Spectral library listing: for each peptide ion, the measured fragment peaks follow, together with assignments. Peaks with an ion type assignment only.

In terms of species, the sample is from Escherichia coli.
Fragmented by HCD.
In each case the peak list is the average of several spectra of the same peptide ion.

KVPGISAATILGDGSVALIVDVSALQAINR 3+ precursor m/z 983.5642
215.139/28.2 internal TI, 228.134/7.6 internal IN, 228.173/14.3 b2
242.150/11.5 internal LQ, 268.165/10.5 internal PGI, 289.162/26.1 y2
298.213/11.5 internal ALI, 357.218/17.9 internal AATI, 402.246/12.3 y3
473.285/34.4 y4, 601.344/35.9 y5, 675.369/19.9 b15-H2O++
684.382/11.9 b15++, 714.430/40.5 y6, 724.909/17.4 b16-H2O++
760.428/17.5 b17-H2O++, 769.437/33.6 b17++, 785.465/47.2 y7
786.456/15.7 y7 isotope, 825.971/16.0 b18++, 872.497/76.8 y8
971.564/38.8 y9, 1086.592/83.5 y10, 1185.661/100.0 y11
1298.750/44.2 y12, 1411.814/19.1 y13, 1482.844/17.8 y14
Probability correct: 99%

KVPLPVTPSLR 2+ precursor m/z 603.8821
101.108/4.3 a1, 158.093/4.6 y1-NH3, 175.119/23.2 y1
185.092/2.7 internal PS, 210.160/4.5 b2-H2O, 228.171/10.2 b2
288.203/4.3 y2, 376.227/7.7 y7-H2O++, 385.232/66.9 y7++
441.775/4.2 y8++, 472.289/13.3 y4, 490.301/7.5 y9++
573.337/23.2 y5, 672.406/8.8 y6, 769.457/100.0 y7
882.544/7.0 y8, 979.595/70.4 y9
Probability correct: 99%

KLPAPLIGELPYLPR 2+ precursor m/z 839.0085
136.076/21.1 immonium Y, 143.119/5.4 internal IG-CO, 171.114/5.1 internal IG
175.120/24.6 y1, 215.140/17.1 internal EL-CO, 224.177/7.8 b2-H2O
233.130/5.8 internal PY-CO, 242.188/13.4 b2, 243.135/12.0 internal EL
255.147/7.2 y2-NH3, 261.125/7.2 internal PY, 266.151/10.1 internal PAP
272.173/23.1 y2, 324.230/18.3 internal PLI, 382.284/8.9 a4
393.252/11.8 b4-NH3, 410.279/12.7 b4, 634.378/86.6 y11++
645.375/50.2 y5, 669.897/8.1 y12++, 718.424/39.0 y13++
758.460/28.1 y6, 774.967/12.6 y14++, 887.504/13.7 y7
944.524/100.0 y8, 1057.609/51.6 y9, 1170.705/12.7 y10
1267.748/95.7 y11, 1338.788/14.9 y12, 1435.838/60.6 y13
Probability correct: 99%

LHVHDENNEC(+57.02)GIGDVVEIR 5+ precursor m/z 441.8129
223.155/7.8 a2, 229.118/4.6 internal VE, 251.150/38.2 b2
258.661/8.8 y4++, 271.176/3.7 y2-NH3, 288.203/57.8 y2
301.656/10.7 b5++, 350.219/14.9 b3, 366.177/8.9 b6++
399.234/10.3 y3-H2O, 417.246/100.0 y3, 423.199/5.5 b7++
480.221/6.3 b8++, 487.277/4.5 b4, 516.314/68.6 y4
544.742/4.8 b9++, 602.305/5.3 b5, 615.382/16.4 y5
730.410/8.5 y6, 787.432/36.5 y7, 845.390/4.1 b7
957.544/3.8 y9
Probability correct: 99%

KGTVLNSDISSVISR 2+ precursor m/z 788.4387
175.118/28.7 y1, 186.124/32.8 b2, 240.134/15.4 internal GTV-H2O
258.146/11.5 internal GTV, 262.151/5.4 y2, 287.170/15.9 b3
358.245/20.8 a4, 375.236/16.9 y3, 386.240/38.3 b4
471.329/17.0 a5, 499.324/16.6 b5, 648.365/24.0 y6
761.448/45.7 y7, 779.430/22.6 precursor-H2O++, 779.927/33.3 precursor-NH3++
815.424/9.0 b8, 876.474/21.3 y8, 963.508/57.2 y9
1077.550/100.0 y10, 1190.632/91.3 y11, 1289.714/20.9 y12
1290.697/7.5 y12 isotope, 1447.773/37.4 y14
Probability correct: 99%